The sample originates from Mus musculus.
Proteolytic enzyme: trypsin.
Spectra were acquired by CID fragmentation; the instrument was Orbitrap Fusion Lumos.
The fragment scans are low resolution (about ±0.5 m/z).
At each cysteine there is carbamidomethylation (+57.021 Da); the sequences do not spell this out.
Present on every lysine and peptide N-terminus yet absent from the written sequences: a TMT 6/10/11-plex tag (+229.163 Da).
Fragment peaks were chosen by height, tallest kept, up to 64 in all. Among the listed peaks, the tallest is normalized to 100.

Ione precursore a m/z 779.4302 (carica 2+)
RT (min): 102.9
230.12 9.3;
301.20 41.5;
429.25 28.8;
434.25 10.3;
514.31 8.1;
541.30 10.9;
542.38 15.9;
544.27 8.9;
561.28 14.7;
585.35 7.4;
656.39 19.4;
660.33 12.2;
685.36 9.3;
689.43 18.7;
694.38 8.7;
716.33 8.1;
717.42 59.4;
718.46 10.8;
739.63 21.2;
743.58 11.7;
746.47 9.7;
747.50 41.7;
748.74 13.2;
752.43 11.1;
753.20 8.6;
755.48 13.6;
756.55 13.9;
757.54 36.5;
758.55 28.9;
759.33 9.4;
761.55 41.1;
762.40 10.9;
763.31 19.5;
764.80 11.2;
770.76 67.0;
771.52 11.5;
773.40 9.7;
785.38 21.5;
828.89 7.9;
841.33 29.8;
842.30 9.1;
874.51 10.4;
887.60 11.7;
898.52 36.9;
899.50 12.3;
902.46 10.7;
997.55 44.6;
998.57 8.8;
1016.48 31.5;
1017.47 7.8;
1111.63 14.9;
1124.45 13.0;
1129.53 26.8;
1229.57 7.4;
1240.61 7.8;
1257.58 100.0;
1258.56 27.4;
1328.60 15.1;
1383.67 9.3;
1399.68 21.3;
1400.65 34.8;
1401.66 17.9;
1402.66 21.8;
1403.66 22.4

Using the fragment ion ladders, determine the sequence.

Neutral mass 1556.846 Da (precursor m/z 779.4302, 2+).

The y ions, taken from the C-terminus, build up from water plus a proton (19.018):
y ion 561.28: +542.26 = an unassigned stretch
y ion 660.33: +99.05 = V
y ion 773.40: +113.07 = L/I
y ion 902.46: +129.06 = E
y ion 1016.48: +114.02 = N
y ion 1129.53: +113.05 = L/I
y ion 1257.58: +128.05 = Q
Spacing between the final y ion and MH+: 300.27 = A with the terminal +229.16

b-ion series, N-terminus onward, starting at 1.007 (a proton):
b1 301.20: +300.19 = A with the terminal +229.16
b2 429.25: +128.05 = Q
b3 542.38: +113.13 = L/I
b4 656.39: +114.01 = N
b5 785.38: +128.99 = E
b6 898.52: +113.14 = L/I
b7 997.55: +99.03 = V
b8 1111.63: +114.08 = N
b ion 1383.67: +272.04 = an unassigned stretch
Step from the last b ion to MH+ less water: 156.17 = R

These steps get as far as AQLNELVN[272.04]R, leaving the gaps open. Leu and Ile weigh the same, so both are written L.

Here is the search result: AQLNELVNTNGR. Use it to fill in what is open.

272.04 Da is TNG, whose residues add up to 272.112.
Calculated mass 1556.847 Da; observed 1556.846 Da.

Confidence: firm
Annotation: 561.28 -> y5, 660.33 -> y6 +V, 773.40 -> y7 +L, 902.46 -> y8 +E, 1016.48 -> y9 +N, 1129.53 -> y10 +L, 1257.58 -> y11 +Q, 301.20 -> b1 +A, 429.25 -> b2 +Q, 542.38 -> b3 +L, 656.39 -> b4 +N, 785.38 -> b5 +E, 898.52 -> b6 +L, 997.55 -> b7 +V, 1111.63 -> b8 +N, 1383.67 -> b11 +TNG, 544.27 -> y5-NH3, 1240.61 -> y11-NH3, 514.31 -> a3, 770.76 -> parent-H2O 2+, 899.50 -> b6 isotope, 998.57 -> b7 isotope, 1017.47 -> y9 isotope, 1258.56 -> y11 isotope